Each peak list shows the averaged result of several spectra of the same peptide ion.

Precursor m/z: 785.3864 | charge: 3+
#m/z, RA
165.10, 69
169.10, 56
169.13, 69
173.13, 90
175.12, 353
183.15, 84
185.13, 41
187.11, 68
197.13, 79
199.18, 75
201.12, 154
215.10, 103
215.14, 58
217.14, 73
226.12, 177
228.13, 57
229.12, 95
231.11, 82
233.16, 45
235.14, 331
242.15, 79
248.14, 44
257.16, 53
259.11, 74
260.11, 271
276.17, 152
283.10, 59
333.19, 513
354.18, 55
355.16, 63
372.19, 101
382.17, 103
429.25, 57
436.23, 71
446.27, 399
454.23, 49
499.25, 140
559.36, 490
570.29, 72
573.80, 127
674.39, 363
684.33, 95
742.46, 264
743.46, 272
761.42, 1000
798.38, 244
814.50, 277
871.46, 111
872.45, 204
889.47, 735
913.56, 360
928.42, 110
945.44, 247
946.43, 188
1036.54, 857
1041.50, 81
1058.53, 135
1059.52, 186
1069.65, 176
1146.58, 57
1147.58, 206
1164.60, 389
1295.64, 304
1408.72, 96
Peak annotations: y7 (761.42), y9 (1036.54), y8 (889.47), y3 (333.19), y5 (559.36), y4 (446.27), y10 (1164.60), y6 (674.39), y1 (175.12), y11 (1295.64), internal MQ (260.11), y10-NH3 (1147.58), y8-NH3 (872.45), b10 (946.43), b11 (1059.52), internal DI-CO (201.12), y2 (276.17), b6 (499.25), y10-H2O^2+ (573.80), y8-H2O (871.46), b5-H2O (382.17), b2 (215.10), y12 (1408.72), b8 (684.33), internal DI (229.12), b11-H2O (1041.50), internal AVA (242.15), b7 (570.29), y8-H2O^2+ (436.23), a2 (187.11), internal GAV (228.13), y4-NH3 (429.25), y10-H2O (1146.58)
First choice: VDGGAVANN(deam)FLMQFQSDILGTR (confidence 0.75); alternatively VDGGAVAN(deam)NFLMQFQSDILGTR (confidence 0.25)
Localization is not certain.

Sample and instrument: Sample organism: Escherichia coli. Fragmentation by HCD.